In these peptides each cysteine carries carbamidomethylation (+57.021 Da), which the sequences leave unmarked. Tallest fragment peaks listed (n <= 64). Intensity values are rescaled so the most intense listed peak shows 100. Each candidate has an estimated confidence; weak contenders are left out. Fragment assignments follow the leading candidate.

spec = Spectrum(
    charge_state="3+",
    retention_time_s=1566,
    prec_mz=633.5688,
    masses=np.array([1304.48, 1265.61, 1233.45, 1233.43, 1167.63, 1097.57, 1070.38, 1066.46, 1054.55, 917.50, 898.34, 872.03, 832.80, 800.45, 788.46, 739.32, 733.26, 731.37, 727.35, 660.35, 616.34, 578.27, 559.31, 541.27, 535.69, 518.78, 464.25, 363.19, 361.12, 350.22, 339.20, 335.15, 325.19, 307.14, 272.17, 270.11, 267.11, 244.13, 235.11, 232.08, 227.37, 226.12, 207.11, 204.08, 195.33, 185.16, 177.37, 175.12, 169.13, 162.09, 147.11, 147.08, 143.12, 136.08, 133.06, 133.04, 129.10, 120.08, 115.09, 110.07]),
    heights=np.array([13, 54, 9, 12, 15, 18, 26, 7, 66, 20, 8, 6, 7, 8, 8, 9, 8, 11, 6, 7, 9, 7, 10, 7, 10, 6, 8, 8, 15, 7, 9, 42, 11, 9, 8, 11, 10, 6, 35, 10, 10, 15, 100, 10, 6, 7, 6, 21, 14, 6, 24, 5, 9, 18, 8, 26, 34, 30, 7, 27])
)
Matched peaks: 207.11 a_2 | 335.15 y_2 | 235.11 b_2 | 120.08 imm F | 1070.38 y_8 | 133.04 imm C(cam) | 175.12 y_1 | 136.08 imm Y | 361.12 AEC internal | 1304.48 y_10 | 535.69 y_8++ | 1233.45 y_9 | 898.34 y_6 | 832.80 y_13++ | 578.27 y_4
Candidate: SFAECAYGDCCKDCR
Probability correct: 99%
Formula: C74H111N23O28S4 | Monoisotopic mass: 1897.6852 Da | Error: -0.3 ppm | Backbone bonds with an ion: 8 of 14 | Source protein: Disintegrin and metalloproteinase domain-containing protein 9 (ADAM9, Q13443) | Taxon: Homo sapiens | Precursor neutral mass: 1897.685 Da

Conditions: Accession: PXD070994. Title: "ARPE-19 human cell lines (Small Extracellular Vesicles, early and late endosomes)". Organism: Homo sapiens. Sample details: strain: ARPE-19; material: small extracellular vesicles. Peptides were produced with trypsin as the protease. Data acquired on Q Exactive HF.